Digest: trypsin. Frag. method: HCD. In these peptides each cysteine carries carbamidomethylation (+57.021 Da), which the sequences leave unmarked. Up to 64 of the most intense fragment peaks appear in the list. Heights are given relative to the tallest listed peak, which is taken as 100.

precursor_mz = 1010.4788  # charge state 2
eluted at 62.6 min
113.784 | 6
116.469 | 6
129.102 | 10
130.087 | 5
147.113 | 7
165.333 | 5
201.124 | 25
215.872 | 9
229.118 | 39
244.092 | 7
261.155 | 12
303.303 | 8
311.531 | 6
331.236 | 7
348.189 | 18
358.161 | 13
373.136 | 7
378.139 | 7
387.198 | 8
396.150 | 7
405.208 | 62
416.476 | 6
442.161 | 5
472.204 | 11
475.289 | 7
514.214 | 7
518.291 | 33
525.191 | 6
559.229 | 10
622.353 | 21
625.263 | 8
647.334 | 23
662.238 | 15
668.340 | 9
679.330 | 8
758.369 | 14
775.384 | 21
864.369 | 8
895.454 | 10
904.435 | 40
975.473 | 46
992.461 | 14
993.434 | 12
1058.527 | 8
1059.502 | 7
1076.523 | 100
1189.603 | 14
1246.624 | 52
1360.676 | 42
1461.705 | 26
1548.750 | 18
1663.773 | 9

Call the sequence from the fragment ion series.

Since the precursor at m/z 1010.4788 has charge 2+, its neutral mass is 2018.943 Da.

y series | from C-terminus | start H2O + H+ (19.018):
y1 147.113: +128.095 = K
y2 261.155: +114.042 = N
y3 348.189: +87.034 = S
y4 405.208: +57.019 = G
y5 518.291: +113.083 = L/I
y6 647.334: +129.043 = E
y7 775.384: +128.050 = Q
y8 904.435: +129.051 = E
y9 975.473: +71.038 = A
y10 1076.523: +101.050 = T
y11 1189.603: +113.080 = L/I
y12 1246.624: +57.021 = G
y13 1360.676: +114.052 = N
y14 1461.705: +101.029 = T
y15 1548.750: +87.045 = S
Remaining mass between the last y ion and MH+: 471.20 = a stretch that the mass alone does not identify

b ions read from the N-terminal end; the starting point is a proton (1.007):
b2 229.118: +228.111 = a mass that would fit D + L/I, or E + V, or M + P
b3 358.161: +129.043 = E
b4 472.204: +114.043 = N
b5 559.229: +87.025 = S

Reading, N- to C-terminus: <gap 228.111>ENSTNGLTAEQELGSNK (unresolved stretches are given as masses). Any L could be I.

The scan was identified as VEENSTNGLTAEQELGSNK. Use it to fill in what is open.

- VE: calculated 228.111, observed 228.111
Its calculated mass is 2018.939 Da, and the precursor gives 2018.943.

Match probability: 0.99
Peak assignments: 147.113 (y1+), 261.155 (y2+), 348.189 (y3+), 405.208 (y4+), 518.291 (y5+), 647.334 (y6+), 775.384 (y7+), 904.435 (y8+), 975.473 (y9+), 1076.523 (y10+), 1189.603 (y11+), 1246.624 (y12+), 1360.676 (y13+), 1461.705 (y14+), 1548.750 (y15+), 229.118 (b2+), 358.161 (b3+), 472.204 (b4+), 559.229 (b5+), 129.102 (y1-H2O+), 130.087 (y1-NH3+), 387.198 (y4-H2O+), 758.369 (y7-NH3+), 1059.502 (y10-NH3+), 201.124 (a2+), 244.092 (EN internal), 373.136 (EEN internal)